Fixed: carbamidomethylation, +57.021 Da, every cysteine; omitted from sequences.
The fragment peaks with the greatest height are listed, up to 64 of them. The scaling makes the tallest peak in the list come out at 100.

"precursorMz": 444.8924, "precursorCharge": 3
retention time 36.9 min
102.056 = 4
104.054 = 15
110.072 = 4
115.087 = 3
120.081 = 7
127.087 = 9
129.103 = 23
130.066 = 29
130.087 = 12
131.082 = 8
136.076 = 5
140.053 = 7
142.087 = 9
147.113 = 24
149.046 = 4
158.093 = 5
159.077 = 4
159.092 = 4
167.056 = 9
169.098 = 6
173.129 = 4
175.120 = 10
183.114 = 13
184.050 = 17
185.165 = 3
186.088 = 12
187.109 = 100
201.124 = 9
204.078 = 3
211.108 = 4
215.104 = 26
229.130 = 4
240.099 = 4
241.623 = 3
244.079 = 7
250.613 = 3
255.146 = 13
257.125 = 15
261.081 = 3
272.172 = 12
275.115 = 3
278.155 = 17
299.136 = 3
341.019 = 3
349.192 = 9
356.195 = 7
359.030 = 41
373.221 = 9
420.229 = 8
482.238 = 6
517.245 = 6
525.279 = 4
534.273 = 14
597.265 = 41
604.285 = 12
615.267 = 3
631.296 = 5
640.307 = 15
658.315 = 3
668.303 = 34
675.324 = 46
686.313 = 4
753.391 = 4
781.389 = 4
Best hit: EVDRDAINAAMK (very high, 99%)
Mods: none; Calculated mass: 1331.6503 Da; Explained intensity: 34%; Backbone bonds with an ion: 6 of 11; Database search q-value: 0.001; Measured neutral mass: 1331.655 Da; Order not shown by the fragments: E1-A6
Explained peaks: 102.056 (a1), 104.054 (Imm-M), 129.103 (y1-H2O), 130.087 (y1-NH3), 147.113 (y1), 201.124 (a2), 211.108 (b2-H2O), 241.623 (b4-H2O++), 257.125 (internal-NAA), 278.155 (y2), 299.136 (b5-H2O++), 349.192 (y3), 420.229 (y4), 482.238 (b4-H2O), 517.245 (y5-NH3), 534.273 (y5), 597.265 (b5-H2O), 658.315 (a6), 668.303 (b6-H2O), 686.313 (b6), 781.389 (b7-H2O)

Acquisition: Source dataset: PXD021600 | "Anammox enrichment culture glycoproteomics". Organisms in this study: Candidatus Kuenenia stuttgartensis and Candidatus Brocadia sapporoensis. Recorded for this sample: material: enrichment culture biomass. The proteins underwent trypsin digestion. Instrument and fragmentation method: Q Exactive, HCD.